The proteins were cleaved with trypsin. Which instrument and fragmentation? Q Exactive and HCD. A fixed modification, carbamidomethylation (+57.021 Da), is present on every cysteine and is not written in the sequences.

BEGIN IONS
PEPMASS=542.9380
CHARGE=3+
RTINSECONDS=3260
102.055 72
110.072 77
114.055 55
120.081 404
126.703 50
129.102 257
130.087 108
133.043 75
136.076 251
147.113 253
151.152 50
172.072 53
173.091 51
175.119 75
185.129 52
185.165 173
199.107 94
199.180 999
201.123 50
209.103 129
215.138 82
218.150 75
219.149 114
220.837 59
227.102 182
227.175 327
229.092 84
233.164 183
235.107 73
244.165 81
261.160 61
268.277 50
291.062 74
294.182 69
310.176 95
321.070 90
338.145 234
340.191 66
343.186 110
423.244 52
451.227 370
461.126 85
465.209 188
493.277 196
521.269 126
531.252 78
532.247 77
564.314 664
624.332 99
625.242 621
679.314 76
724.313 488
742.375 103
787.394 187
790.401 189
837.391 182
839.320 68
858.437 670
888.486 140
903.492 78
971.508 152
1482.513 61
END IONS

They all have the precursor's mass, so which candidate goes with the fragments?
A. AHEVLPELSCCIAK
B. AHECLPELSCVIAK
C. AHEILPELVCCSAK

C

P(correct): 0.99
Labelled peaks: 564.314 (b5) | 625.242 (y5) | 724.313 (y6) | 451.227 (b4) | 129.102 (y1-H2O) | 147.113 (y1) | 338.145 (b3) | 493.277 (HEIL internal) | 790.401 (b7) | 465.209 (y4) | 837.391 (y7) | 209.103 (b2) | 130.087 (y1-NH3) | 903.492 (b8) | 110.072 (H immonium) | 532.247 (y9 2+) | 133.043 (C(cam) immonium) | 218.150 (y2) | 102.055 (E immonium) | 201.123 (y2-NH3)